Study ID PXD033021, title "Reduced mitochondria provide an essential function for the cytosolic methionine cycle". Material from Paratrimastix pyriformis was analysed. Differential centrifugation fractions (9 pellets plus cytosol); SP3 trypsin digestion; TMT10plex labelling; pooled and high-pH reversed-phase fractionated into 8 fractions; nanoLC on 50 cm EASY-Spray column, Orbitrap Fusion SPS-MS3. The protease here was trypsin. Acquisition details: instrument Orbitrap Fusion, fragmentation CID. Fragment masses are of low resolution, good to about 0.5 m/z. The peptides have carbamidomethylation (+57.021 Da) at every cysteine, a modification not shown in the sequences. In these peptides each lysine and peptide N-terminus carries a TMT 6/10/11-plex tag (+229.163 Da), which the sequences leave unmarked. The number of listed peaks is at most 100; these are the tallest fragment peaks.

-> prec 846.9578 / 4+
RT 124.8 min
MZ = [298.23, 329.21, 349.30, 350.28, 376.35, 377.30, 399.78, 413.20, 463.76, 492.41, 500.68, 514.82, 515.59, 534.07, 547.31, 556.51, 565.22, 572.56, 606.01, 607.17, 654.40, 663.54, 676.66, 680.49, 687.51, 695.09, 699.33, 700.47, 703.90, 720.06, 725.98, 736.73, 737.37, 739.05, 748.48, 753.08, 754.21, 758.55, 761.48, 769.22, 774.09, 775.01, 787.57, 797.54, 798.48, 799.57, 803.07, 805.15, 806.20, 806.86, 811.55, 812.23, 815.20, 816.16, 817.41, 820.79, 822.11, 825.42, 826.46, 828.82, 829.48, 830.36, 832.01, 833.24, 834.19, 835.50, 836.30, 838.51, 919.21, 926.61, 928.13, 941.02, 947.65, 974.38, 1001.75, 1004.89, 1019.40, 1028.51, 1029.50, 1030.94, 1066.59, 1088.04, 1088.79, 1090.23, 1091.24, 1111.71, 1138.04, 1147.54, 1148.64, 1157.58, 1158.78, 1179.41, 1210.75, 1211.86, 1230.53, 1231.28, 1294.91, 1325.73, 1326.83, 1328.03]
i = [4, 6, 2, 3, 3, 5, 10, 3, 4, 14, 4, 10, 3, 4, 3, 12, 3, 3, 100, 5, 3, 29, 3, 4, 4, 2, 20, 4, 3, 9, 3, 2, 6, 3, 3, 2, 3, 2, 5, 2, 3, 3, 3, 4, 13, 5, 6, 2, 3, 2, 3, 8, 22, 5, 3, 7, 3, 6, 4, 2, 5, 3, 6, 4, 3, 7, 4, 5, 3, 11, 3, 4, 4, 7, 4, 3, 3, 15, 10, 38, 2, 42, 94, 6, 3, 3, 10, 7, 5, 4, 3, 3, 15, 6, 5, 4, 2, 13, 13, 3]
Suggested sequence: FPPQVQGQVPVVQGQQLPAEPQQQFAGPR
Match confidence: secure, 99%
PTMs: only the fixed ones
Elemental formula: C150[13C]4H239N42[15N]O43
Calculated monoisotopic mass: 3383.7941 Da
Intensity explained: 53%
Source protein: Single-stranded TG1-3 DNA-binding protein (PAPYR_3937, A0ABQ8UKZ5)
Taxon: Paratrimastix pyriformis
Residues the ladder does not order: P2-Q4, P10-Q16, P18-A19, P21-Q24, F25-A26, G27-R29
Assignments: y3 (329.21) | a1 (349.30) | b1 (377.30) | b5(2+) (399.78) | b7(2+) (492.41) | y9(2+) (514.82) | y5 (547.31) | b8(2+) (556.51) | b9(2+) (606.01) | y12(2+) (663.54) | b4 (699.33) | b4 M+1 (700.47) | y13(2+) (720.06) | b5 (798.48) | b5 M+1 (799.57) | b6 (926.61) | y9 (1028.51) | y9 M+1 (1029.50) | b17(2+) (1030.94) | y20(2+) (1088.04) | b8 (1111.71) | y21(2+) (1138.04) | y10 (1157.58) | b9 (1210.75) | b9 M+1 (1211.86) | y12 (1325.73) | y12 M+1 (1326.83)